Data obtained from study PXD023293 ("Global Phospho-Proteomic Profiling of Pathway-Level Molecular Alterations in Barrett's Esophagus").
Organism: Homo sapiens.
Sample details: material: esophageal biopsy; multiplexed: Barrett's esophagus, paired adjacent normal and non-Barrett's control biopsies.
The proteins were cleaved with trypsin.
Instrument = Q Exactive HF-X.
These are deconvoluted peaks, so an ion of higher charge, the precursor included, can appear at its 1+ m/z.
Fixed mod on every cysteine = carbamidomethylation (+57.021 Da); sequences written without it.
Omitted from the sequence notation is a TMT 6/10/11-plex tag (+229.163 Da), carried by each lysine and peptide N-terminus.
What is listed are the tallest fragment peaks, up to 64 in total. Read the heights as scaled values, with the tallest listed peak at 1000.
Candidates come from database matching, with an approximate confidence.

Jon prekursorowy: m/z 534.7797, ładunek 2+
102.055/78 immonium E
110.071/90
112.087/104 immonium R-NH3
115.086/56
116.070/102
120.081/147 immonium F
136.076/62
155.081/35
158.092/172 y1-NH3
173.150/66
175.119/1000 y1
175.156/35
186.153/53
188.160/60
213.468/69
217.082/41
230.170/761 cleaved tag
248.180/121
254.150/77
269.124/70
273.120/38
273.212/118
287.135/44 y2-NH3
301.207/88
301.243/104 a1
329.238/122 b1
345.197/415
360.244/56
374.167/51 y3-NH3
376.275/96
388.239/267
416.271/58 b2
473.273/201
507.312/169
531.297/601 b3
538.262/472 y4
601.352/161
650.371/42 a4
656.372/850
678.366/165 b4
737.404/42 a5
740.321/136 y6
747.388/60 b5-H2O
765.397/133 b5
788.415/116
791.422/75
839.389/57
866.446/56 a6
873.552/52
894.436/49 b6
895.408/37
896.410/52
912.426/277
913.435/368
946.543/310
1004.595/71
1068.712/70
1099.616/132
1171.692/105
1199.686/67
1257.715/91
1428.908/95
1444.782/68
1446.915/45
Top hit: VSDFSER
ID confidence: 0.99
Other contenders: none
Molecular formula: C43[13C]4H74N11[15N]O16 | Calculated monoisotopic mass: 1067.5450 Da | Error: -0.2 ppm | Explained intensity: 45% | From protein: Cytoplasmic dynein 1 heavy chain 1 (DYNC1H1, Q14204) | Protein positions: 4479-4485 | Taxon: Homo sapiens | Precursor neutral mass: 1067.545 Da | Cleavage: one end was not made by the enzyme | Order not fixed by the main ion series: none